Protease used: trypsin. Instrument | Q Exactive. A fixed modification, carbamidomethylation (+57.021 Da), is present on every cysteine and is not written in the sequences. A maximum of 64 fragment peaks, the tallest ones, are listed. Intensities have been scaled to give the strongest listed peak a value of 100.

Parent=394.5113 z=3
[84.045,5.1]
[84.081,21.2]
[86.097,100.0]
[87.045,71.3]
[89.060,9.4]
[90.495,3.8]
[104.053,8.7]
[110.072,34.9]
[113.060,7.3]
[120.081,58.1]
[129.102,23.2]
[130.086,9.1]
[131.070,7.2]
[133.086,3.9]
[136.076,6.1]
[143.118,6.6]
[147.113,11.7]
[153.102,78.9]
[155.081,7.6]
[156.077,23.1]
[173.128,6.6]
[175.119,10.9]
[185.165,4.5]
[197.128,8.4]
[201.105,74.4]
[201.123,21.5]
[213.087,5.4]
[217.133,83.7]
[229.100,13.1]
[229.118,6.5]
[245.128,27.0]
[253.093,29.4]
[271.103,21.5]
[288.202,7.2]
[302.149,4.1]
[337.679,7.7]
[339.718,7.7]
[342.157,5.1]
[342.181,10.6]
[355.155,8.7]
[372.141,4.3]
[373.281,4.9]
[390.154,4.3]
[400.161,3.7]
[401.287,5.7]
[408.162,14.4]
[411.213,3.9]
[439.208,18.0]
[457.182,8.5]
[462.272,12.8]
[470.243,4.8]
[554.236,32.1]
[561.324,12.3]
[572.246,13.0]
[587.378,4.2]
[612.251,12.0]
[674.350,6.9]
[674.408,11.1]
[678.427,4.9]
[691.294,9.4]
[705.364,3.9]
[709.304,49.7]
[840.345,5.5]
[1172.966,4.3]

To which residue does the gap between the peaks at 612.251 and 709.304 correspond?
That is a gap of 97.053, so it matches proline (P) (residue mass 97.053).

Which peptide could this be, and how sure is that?
PFPMPGFHDH
Estimated confidence: 99%
Could also be: none

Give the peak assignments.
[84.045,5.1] ?
[84.081,21.2] ?
[86.097,100.0] ?
[87.045,71.3] ?
[89.060,9.4] ?
[90.495,3.8] ?
[104.053,8.7] Imm-M
[110.072,34.9] Imm-H
[113.060,7.3] ?
[120.081,58.1] Imm-F
[129.102,23.2] ?
[130.086,9.1] ?
[131.070,7.2] ?
[133.086,3.9] ?
[136.076,6.1] ?
[143.118,6.6] ?
[147.113,11.7] ?
[153.102,78.9] ?
[155.081,7.6] ?
[156.077,23.1] y1
[173.128,6.6] ?
[175.119,10.9] ?
[185.165,4.5] ?
[197.128,8.4] ?
[201.105,74.4] ?
[201.123,21.5] ?
[213.087,5.4] ?
[217.133,83.7] a2
[229.100,13.1] ?
[229.118,6.5] ?
[245.128,27.0] b2
[253.093,29.4] y2-H2O
[271.103,21.5] y2
[288.202,7.2] ?
[302.149,4.1] int. PGF
[337.679,7.7] ?
[339.718,7.7] ?
[342.157,5.1] int. GFH
[342.181,10.6] b3
[355.155,8.7] y6++
[372.141,4.3] ?
[373.281,4.9] ?
[390.154,4.3] y3-H2O
[400.161,3.7] int. FHD
[401.287,5.7] ?
[408.162,14.4] y3
[411.213,3.9] ?
[439.208,18.0] int. PGFH
[457.182,8.5] int. GFHD
[462.272,12.8] ?
[470.243,4.8] ?
[554.236,32.1] int. PGFHD
[561.324,12.3] ?
[572.246,13.0] ?
[587.378,4.2] ?
[612.251,12.0] y5
[674.350,6.9] ?
[674.408,11.1] ?
[678.427,4.9] ?
[691.294,9.4] y6-H2O
[705.364,3.9] ?
[709.304,49.7] y6
[840.345,5.5] y7
[1172.966,4.3] ?